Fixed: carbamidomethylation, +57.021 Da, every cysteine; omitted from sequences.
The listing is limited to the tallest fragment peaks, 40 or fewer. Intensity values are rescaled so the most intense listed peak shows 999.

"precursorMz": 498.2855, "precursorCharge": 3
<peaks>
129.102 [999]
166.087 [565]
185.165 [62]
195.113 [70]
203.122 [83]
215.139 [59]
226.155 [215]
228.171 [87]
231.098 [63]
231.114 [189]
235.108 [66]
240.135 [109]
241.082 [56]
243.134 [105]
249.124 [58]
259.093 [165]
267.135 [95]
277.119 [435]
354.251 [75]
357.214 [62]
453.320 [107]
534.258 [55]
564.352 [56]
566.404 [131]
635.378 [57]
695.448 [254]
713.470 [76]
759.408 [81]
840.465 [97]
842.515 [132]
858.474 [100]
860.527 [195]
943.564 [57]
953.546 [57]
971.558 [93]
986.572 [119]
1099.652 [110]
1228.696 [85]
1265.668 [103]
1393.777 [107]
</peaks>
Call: VKEEFPKKVIEF, probability 99%
Modified residues: none; Formula: C72H113N15O19; Calculated monoisotopic mass: 1491.8337 Da; Mass error: +0.6 ppm; Share of listed intensity explained: 45%; Bond coverage: 7 of 11; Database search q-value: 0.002; Protein: Proteasome activator complex subunit 3 (psme-3, Q95PZ7); Location: 28-39; Protein's organism: Caenorhabditis elegans; Order not shown by the fragments: E4-F5, P6-K7, V9-E11
Matched peaks:
mz,ion
166.087,y1
228.171,b2
277.119,y2-18
354.251,int(PKK)
357.214,b3
453.320,int(PKKV)
534.258,int(KEEF)
566.404,int(PKKVI)
635.378,y5
695.448,int(PKKVIE)
840.465,b7-18
842.515,y7-18
858.474,b7
860.527,y7
986.572,b8
1393.777,y11

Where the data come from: organism=Caenorhabditis elegans. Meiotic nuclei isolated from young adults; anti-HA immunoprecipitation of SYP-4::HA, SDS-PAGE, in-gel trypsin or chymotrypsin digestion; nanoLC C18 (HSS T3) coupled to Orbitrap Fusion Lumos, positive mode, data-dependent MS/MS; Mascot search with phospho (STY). Cleaved with chymotrypsin.